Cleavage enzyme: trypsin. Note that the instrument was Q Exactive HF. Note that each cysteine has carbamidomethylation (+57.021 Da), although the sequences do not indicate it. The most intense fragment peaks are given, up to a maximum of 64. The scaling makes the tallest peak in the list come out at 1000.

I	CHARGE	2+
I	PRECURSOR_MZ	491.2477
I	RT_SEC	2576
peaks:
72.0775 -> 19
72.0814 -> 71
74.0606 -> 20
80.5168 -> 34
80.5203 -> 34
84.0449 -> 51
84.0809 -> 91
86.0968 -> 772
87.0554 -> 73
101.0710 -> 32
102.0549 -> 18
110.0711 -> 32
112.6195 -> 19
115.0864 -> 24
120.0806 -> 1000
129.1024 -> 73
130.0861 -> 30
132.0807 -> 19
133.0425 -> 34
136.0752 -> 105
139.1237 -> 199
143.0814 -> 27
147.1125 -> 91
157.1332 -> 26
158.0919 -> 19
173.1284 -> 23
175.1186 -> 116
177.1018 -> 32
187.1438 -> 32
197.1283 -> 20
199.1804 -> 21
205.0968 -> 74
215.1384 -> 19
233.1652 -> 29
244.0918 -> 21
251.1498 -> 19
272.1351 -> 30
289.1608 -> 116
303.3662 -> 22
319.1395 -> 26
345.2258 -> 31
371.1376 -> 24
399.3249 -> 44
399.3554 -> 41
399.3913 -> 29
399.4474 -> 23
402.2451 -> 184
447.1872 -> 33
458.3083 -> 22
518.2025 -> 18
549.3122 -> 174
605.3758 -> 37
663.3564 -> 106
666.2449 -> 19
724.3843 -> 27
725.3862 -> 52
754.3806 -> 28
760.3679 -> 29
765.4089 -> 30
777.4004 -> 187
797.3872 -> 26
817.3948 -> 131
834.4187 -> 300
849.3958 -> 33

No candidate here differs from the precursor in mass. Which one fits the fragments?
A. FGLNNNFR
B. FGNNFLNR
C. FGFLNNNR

B (FGNNFLNR).

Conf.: 99%
Fragment assignments: imm L/I = 86.10 | imm N = 87.06 | imm F = 120.08 | y1-NH3 = 158.09 | y1 = 175.12 | a2 = 177.10 | b2 = 205.10 | y2-NH3 = 272.14 | y2 = 289.16 | b3 = 319.14 | y3 = 402.25 | y4 = 549.31 | y5 = 663.36 | y6-NH3 = 760.37 | y6 = 777.40 | y7-NH3 = 817.39 | y7 = 834.42